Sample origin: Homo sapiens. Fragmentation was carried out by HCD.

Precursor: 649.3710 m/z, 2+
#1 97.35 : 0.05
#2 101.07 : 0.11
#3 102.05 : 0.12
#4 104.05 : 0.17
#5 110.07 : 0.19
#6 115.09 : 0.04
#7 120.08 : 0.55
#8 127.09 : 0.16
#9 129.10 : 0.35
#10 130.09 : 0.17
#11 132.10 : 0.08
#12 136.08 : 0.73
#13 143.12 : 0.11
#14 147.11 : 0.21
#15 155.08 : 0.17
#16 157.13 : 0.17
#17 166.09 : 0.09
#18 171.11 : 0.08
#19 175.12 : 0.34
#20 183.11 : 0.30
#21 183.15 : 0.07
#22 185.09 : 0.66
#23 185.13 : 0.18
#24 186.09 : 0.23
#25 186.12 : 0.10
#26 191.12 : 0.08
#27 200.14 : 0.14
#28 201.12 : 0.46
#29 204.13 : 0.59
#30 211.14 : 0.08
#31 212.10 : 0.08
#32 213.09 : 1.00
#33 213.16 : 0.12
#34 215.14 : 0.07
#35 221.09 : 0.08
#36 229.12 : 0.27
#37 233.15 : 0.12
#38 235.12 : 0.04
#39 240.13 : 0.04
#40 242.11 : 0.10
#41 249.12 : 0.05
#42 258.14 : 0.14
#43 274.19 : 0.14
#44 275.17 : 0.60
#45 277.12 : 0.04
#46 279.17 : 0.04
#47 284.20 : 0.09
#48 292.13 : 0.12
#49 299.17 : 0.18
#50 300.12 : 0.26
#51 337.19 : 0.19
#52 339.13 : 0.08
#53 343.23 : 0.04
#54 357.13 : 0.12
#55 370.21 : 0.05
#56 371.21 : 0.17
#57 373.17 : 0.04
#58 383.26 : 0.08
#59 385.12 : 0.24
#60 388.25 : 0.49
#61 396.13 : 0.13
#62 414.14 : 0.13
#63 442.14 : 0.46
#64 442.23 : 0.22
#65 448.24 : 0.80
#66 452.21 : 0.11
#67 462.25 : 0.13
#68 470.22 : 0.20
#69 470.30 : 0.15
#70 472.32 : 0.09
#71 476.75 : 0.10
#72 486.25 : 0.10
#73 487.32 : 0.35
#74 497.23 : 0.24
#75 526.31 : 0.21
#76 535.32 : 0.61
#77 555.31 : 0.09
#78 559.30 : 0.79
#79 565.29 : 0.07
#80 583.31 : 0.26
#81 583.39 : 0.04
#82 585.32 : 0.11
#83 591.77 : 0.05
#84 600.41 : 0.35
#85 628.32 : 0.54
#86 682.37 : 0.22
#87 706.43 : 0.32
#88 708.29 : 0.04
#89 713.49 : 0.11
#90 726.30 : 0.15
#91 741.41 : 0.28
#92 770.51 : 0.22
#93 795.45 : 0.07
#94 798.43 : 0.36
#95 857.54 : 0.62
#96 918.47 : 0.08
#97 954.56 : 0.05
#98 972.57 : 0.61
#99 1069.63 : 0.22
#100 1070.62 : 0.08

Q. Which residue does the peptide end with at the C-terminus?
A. That is lysine (K).

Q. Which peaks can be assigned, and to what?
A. 147.11 -> y1 | 204.13 -> y2 | 275.17 -> y3 | 388.25 -> y4 | 487.32 -> y5 | 600.41 -> y6 | 713.49 -> y7 | 770.51 -> y8 | 857.54 -> y9 | 972.57 -> y10 | 1069.63 -> y11 | 535.32 -> y11 2+ | 229.12 -> b2 | 129.10 -> y1-H2O | 130.09 -> y1-NH3 | 186.12 -> y2-H2O | 258.14 -> y3-NH3 | 470.30 -> y5-NH3 | 583.39 -> y6-NH3 | 954.56 -> y10-H2O | 526.31 -> y11-H2O 2+ | 201.12 -> a2 | 284.20 -> internal GLL | 300.12 -> internal PDS | 373.17 -> internal DSGL | 383.26 -> internal GLLV | 470.22 -> internal PDSGL | 583.31 -> internal PDSGLL

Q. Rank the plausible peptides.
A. LDPDSGLLVLAGK - 99%

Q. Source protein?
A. Coronin-7 (CORO7, P57737), residues 268 to 280.

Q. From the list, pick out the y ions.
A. y1, y2, y3, y4, y5, y6, y7, y8, y9, y10 and y11.

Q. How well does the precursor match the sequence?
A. Using the theoretical m/z of 649.3717, one obtains an error of -1.1 ppm.

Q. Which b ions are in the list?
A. b2.